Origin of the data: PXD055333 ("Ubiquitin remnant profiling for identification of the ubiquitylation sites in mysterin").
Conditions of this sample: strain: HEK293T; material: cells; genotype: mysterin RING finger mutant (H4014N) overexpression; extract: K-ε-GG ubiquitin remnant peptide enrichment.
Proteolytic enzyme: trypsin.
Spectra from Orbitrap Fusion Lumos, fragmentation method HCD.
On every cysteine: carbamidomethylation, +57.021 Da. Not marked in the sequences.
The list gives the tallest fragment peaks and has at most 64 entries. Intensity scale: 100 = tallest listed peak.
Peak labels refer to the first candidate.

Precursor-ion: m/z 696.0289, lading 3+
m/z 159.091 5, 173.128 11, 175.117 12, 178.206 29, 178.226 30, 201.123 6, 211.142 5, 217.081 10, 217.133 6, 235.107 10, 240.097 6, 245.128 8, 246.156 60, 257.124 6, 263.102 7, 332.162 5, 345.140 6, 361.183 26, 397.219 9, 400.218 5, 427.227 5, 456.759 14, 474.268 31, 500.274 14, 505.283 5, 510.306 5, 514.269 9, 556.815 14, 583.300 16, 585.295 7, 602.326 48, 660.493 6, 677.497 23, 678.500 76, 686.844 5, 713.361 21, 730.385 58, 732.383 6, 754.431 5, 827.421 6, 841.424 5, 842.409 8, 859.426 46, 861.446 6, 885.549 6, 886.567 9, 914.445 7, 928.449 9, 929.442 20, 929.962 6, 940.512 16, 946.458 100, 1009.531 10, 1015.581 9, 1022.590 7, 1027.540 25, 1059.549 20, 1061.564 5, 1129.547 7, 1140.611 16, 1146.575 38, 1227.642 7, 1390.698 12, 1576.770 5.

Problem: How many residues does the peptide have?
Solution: Residues: 17.

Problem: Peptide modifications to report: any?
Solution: Yes, the peptide carries a diglycine remnant of ubiquitin on K4.

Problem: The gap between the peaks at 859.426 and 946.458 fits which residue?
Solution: The residue matching the gap of 87.032 is serine (S), residue mass 87.032.

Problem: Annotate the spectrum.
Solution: 159.091 immonium W | 173.128 int. SL-CO | 175.117 y1 | 201.123 int. SL | 211.142 b2 | 217.081 int. SE | 217.133 int. PF-CO | 235.107 int. FS | 245.128 int. PF | 246.156 y2 | 257.124 int. QQ | 332.162 int. PFS | 345.140 int. SEQ | 361.183 y3 | 397.219 b6(2+) | 474.268 y4 | 510.306 b4 | 514.269 b8(2+) | 583.300 int. PGK[+114.0429]W | 585.295 y5-NH3 | 602.326 y5 | 686.844 y12-H2O(2+) | 713.361 y6-NH3 | 730.385 y6 | 827.421 int. PGK[+114.0429]WPF | 841.424 y7-H2O | 842.409 y7-NH3 | 859.426 y7 | 928.449 y8-H2O | 929.442 y8-NH3 | 929.962 y15-NH3(2+) | 940.512 b7 | 946.458 y8 | 1009.531 b8-H2O | 1027.540 b8 | 1059.549 y9 | 1129.547 y10-NH3 | 1140.611 b9 | 1146.575 y10 | 1227.642 b10 | 1390.698 y12 | 1576.770 y13

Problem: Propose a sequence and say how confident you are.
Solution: LPGK[+114.0429]WPFSLSEQQLDAR (confidence 0.99)